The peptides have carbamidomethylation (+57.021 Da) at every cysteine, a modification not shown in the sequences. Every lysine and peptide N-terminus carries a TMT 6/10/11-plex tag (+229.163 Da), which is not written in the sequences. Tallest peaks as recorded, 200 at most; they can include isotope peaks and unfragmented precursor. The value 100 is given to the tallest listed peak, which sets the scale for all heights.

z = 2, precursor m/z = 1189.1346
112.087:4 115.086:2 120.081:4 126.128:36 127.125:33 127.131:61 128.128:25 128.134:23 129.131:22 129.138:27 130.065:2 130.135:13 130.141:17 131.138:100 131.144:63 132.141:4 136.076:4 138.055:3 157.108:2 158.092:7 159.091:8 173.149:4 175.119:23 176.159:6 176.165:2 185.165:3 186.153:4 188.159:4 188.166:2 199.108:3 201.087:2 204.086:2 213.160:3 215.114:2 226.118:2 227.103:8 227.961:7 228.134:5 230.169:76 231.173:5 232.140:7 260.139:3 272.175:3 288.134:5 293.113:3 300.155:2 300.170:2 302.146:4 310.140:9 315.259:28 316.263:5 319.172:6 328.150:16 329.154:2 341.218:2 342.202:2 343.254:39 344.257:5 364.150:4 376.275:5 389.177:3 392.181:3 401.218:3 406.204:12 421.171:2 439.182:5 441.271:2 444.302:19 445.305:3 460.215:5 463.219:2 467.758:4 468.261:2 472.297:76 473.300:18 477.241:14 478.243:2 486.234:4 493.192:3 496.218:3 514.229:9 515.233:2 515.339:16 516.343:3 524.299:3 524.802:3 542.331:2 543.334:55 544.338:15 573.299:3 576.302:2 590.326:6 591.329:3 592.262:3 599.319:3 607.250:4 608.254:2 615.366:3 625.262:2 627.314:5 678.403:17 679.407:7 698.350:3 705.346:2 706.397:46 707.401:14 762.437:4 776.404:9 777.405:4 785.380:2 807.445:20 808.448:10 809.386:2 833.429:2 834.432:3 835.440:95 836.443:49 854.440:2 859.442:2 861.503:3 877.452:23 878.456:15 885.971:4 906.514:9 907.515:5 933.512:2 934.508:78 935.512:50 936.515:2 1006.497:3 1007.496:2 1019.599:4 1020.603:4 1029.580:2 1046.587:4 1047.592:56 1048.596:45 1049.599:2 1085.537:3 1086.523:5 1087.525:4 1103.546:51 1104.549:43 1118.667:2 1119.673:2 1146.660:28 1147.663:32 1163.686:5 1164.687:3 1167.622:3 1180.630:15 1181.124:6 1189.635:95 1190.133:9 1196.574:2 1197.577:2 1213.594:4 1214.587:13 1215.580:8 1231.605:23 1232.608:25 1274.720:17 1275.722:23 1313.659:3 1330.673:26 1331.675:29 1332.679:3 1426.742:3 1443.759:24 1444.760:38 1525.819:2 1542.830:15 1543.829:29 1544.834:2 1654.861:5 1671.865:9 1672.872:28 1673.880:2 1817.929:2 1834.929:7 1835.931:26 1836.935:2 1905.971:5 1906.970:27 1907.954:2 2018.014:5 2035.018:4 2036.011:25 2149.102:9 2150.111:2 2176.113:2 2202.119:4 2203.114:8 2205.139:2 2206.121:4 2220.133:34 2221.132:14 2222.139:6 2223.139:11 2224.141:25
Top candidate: LEAYEVLVQPETWIASSGR (firm)
Mass error: +0.8 ppm; Matched intensity: 80%; Cleavages seen: 18 of 18; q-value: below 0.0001; From protein: RE03883p (Dmel\CG13321, Q7JZZ3); Taxon: Drosophila melanogaster; Measured neutral mass: 2376.255 Da; Stretches of unproven order: none
Peak labels:
* 175.12 = y1
* 232.14 = y2
* 319.17 = y3
* 406.20 = y4
* 477.24 = y5
* 590.33 = y6
* 776.40 = y7
* 877.45 = y8
* 1006.50 = y9
* 1103.55 = y10
* 1231.61 = y11
* 1330.67 = y12
* 1443.76 = y13
* 1542.83 = y14
* 1671.87 = y15
* 1834.93 = y16
* 1905.97 = y17
* 2035.02 = y18
* 343.25 = b1
* 472.30 = b2
* 543.33 = b3
* 706.40 = b4
* 835.44 = b5
* 934.51 = b6
* 1047.59 = b7
* 1146.66 = b8
* 1274.72 = b9
* 157.11 = y1-H2O
* 158.09 = y1-NH3
* 215.11 = y2-NH3
* 302.15 = y3-NH3
* 389.18 = y4-NH3
* 460.22 = y5-NH3
* 573.30 = y6-NH3
* 859.44 = y8-H2O
* 1085.54 = y10-H2O
* 1086.52 = y10-NH3
* 1213.59 = y11-H2O
* 1214.59 = y11-NH3
* 1313.66 = y12-NH3
* 1426.74 = y13-NH3
* 1029.58 = b7-H2O
* 315.26 = a1
* 444.30 = a2
* 515.34 = a3
* 678.40 = a4
* 807.45 = a5
* 906.51 = a6
* 1019.60 = a7
* 1118.67 = a8
* 1180.63 = parent-NH3 2+
* 185.17 = int(VL-CO)
* 199.11 = int(PE-CO)
* 201.09 = int(EA)
* 213.16 = int(VL)
* 226.12 = int(QP)
* 227.10 = int(PE)
* 228.13 = int(VQ)
* 260.14 = int(TW-CO)
* 272.18 = int(WI-CO)
* 288.13 = int(TW)
* 293.11 = int(YE)
* 300.17 = int(WI)
* 310.14 = int(PET-H2O)
* 328.15 = int(PET)
* 341.22 = int(LVQ)
* 342.20 = int(EVL)
* 364.15 = int(EAY)
* 392.18 = int(YEV)
* 401.22 = int(TWI)
* 441.27 = int(EVLV)
* 463.22 = int(AYEV)
* 493.19 = int(EAYE)
* 514.23 = int(PETW)
* 627.31 = int(PETWI)
* 698.35 = int(PETWIA)
* 112.09 = imm. R-NH3
* 136.08 = imm. Y
* 159.09 = imm. W
* 230.17 = cleaved tag
* 126.13 = tag reporter
* 127.13 = tag reporter
* 127.13 = tag reporter
* 128.13 = tag reporter
* 128.13 = tag reporter
* 129.13 = tag reporter
* 129.14 = tag reporter
* 130.14 = tag reporter
* 130.14 = tag reporter
* 131.14 = tag reporter
* 131.14 = tag reporter
* 132.14 = tag reporter isotope
* 231.17 = cleaved tag isotope
* 316.26 = a1 isotope
* 329.15 = int(PET) isotope
* 344.26 = b1 isotope
* 445.31 = a2 isotope
* 473.30 = b2 isotope
* 478.24 = y5 isotope
* 515.23 = int(PETW) isotope
* 516.34 = a3 isotope
* 544.34 = b3 isotope
* 591.33 = y6 isotope
* 679.41 = a4 isotope
* 707.40 = b4 isotope
* 777.41 = y7 isotope
* 808.45 = a5 isotope
* 836.44 = b5 isotope
* 878.46 = y8 isotope
* 907.52 = a6 isotope
* 935.51 = b6 isotope
* 936.52 = b6 2nd isotope
* 1007.50 = y9 isotope
* 1020.60 = a7 isotope
* 1048.60 = b7 isotope
* 1049.60 = b7 2nd isotope
* 1087.53 = y10-NH3 isotope
* 1104.55 = y10 isotope
* 1119.67 = a8 isotope
* 1147.66 = b8 isotope
* 1181.12 = parent-NH3 2+ isotope
* 1215.58 = y11-NH3 isotope
* 1232.61 = y11 isotope
* 1275.72 = b9 isotope
* 1331.68 = y12 isotope
* 1332.68 = y12 2nd isotope
* 1444.76 = y13 isotope

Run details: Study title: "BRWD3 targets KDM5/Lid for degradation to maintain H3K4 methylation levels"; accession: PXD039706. The sample comes from Drosophila melanogaster. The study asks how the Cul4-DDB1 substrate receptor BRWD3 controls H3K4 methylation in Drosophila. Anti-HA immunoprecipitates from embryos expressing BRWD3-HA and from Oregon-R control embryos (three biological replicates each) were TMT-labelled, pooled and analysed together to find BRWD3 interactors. Conditions of this sample: material: embryos; time: 18-24 h after egg laying; extract: anti-HA immunoprecipitation; mixed conditions: BRWD3-HA IP and Oregon-R control IP, 3 replicates each. For digestion, trypsin was used. Spectra were acquired by HCD fragmentation; the instrument was Orbitrap Fusion.